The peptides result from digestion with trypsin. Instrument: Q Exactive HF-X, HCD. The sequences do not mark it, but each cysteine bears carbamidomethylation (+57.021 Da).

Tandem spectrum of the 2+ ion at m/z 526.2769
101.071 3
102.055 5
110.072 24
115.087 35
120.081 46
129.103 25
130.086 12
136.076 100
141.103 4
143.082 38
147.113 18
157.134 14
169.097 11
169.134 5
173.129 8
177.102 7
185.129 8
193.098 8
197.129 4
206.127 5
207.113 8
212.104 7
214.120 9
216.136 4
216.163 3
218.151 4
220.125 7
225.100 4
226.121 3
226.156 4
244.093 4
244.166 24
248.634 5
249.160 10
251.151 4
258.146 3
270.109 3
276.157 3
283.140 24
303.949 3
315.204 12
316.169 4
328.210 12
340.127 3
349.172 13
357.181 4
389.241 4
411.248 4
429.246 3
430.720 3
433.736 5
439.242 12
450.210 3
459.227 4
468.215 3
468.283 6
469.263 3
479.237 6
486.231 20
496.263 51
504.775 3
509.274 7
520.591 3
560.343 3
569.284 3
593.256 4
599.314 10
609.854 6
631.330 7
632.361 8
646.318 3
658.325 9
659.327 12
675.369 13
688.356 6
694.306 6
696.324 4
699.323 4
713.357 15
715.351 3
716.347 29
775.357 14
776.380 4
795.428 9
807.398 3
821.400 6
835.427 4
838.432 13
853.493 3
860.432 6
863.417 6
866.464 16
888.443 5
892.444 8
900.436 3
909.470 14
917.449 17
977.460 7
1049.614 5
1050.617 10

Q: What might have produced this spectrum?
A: AAAYDK[+43.0058]LEK (90%)

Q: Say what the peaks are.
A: 102.055 is E immonium, 115.087 is a2, 129.103 is y1-H2O, 130.086 is y1-NH3, 136.076 is Y immonium, 143.082 is b2, 147.113 is y1, 214.120 is b3, 258.146 is y2-H2O, 276.157 is y2, 389.241 is y3, 560.343 is y4, 675.369 is y5, 821.400 is y6-NH3, 838.432 is y6, 892.444 is y7-NH3, 909.470 is y7

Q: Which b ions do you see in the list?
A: b2 and b3.

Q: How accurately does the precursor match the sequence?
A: The calculated m/z comes out at 526.2746, for an error of +4.4 ppm.